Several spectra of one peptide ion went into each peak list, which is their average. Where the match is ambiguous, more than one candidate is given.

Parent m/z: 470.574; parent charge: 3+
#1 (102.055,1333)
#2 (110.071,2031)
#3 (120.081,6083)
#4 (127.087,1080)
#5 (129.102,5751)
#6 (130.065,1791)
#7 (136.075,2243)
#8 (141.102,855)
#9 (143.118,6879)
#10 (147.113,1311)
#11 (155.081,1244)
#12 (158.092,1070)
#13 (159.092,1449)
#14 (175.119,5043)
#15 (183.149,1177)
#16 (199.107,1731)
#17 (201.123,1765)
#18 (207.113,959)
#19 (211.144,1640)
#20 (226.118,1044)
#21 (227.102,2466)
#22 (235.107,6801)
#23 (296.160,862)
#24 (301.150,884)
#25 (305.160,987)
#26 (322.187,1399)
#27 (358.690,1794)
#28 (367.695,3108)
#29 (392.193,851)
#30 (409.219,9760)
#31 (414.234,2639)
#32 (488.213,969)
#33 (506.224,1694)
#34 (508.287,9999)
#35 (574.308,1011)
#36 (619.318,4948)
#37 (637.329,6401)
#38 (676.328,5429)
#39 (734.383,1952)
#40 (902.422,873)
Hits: {"DFKDLGPEVSFR": "99%"}
PTMs: none; Molecular formula: C64H96N16O20; Share of listed intensity explained: 69%; Backbone bonds with an ion: 8 of 11; From protein: Probable anaerobic dimethyl sulfoxide reductase chain YnfG (ynfG, P0AAJ1); Position in protein: 26-37
Interpreted peaks:
#1 (102.055,1333) immonium E
#2 (110.071,2031) ?
#3 (120.081,6083) immonium F
#4 (127.087,1080) internal GP-CO
#5 (129.102,5751) ?
#6 (130.065,1791) ?
#7 (136.075,2243) ?
#8 (141.102,855) ?
#9 (143.118,6879) ?
#10 (147.113,1311) ?
#11 (155.081,1244) internal GP
#12 (158.092,1070) y1-NH3
#13 (159.092,1449) ?
#14 (175.119,5043) y1
#15 (183.149,1177) ?
#16 (199.107,1731) internal PE-CO
#17 (201.123,1765) ?
#18 (207.113,959) ?
#19 (211.144,1640) ?
#20 (226.118,1044) ?
#21 (227.102,2466) internal PE
#22 (235.107,6801) a2
#23 (296.160,862) ?
#24 (301.150,884) b5-H2O^2+
#25 (305.160,987) y2-NH3
#26 (322.187,1399) y2
#27 (358.690,1794) y6-H2O^2+
#28 (367.695,3108) y6^2+
#29 (392.193,851) y3-NH3
#30 (409.219,9760) y3
#31 (414.234,2639) internal KDLG
#32 (488.213,969) b4-H2O
#33 (506.224,1694) b4
#34 (508.287,9999) y4
#35 (574.308,1011) y10^2+
#36 (619.318,4948) ?
#37 (637.329,6401) y5
#38 (676.328,5429) b6
#39 (734.383,1952) y6
#40 (902.422,873) b8

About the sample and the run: Taxon: Escherichia coli. Peptide fragmentation: HCD.